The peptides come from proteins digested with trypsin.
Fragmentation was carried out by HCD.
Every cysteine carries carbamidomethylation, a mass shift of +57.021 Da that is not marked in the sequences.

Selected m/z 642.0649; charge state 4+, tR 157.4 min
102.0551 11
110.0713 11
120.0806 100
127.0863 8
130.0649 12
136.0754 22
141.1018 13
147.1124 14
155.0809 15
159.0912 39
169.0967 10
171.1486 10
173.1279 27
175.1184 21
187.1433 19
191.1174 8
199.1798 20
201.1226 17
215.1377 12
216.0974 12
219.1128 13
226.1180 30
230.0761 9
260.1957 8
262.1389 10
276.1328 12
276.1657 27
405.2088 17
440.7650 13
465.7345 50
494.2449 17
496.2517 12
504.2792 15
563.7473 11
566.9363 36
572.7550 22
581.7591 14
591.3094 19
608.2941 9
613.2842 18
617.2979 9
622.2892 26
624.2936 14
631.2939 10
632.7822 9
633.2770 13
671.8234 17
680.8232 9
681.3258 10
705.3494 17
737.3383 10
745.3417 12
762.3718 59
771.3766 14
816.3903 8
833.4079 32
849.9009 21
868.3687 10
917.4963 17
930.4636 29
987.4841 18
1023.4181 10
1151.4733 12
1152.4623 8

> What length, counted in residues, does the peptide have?
Residues: 24.

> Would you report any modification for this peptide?
No, none to report.

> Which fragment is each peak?
y(1) +R at 175.1184; y(2) +T at 276.1657; y(5) +SVE at 591.3094; y(6) +N at 705.3494; y(7) +G at 762.3718; y(8) +A at 833.4079; y(9) +P at 930.4636; y(9)++ at 465.7345; y(10) +G at 987.4841; y(10)++ at 494.2449; b(3) +QYL at 405.2088; b(4) +V at 504.2792; b(10)++ at 581.7591; b(11)++ +V at 631.2939; b(12)++ +V at 680.8232; y(7)-NH3 at 745.3417; b(6)-NH3 at 771.3766; b(10)-H2O++ at 572.7550; b(11)-H2O++ at 622.2892; b(12)-H2O++ at 671.8234; internal-GP-CO at 127.0863; internal-PA-CO at 141.1018; internal-GP at 155.0809; internal-PA at 169.0967; internal-FA-CO at 191.1174; internal-FA at 219.1128; internal-AGP at 226.1180; internal-FAG at 276.1328; immonium E at 102.0551; immonium H at 110.0713; immonium F at 120.0806; immonium Y at 136.0754; b(12)++ 13C at 681.3258

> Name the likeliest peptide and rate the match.
QYLVFHDGDSVVFAGPAGNSVETR
P(correct): 99%

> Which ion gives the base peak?
The signal at m/z 120.0806 is annotated immonium F: the immonium ion of phenylalanine.

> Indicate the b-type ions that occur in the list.
b3, b4, b10, b11 and b12.

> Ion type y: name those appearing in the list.
y1, y2, y5, y6, y7, y8, y9 and y10.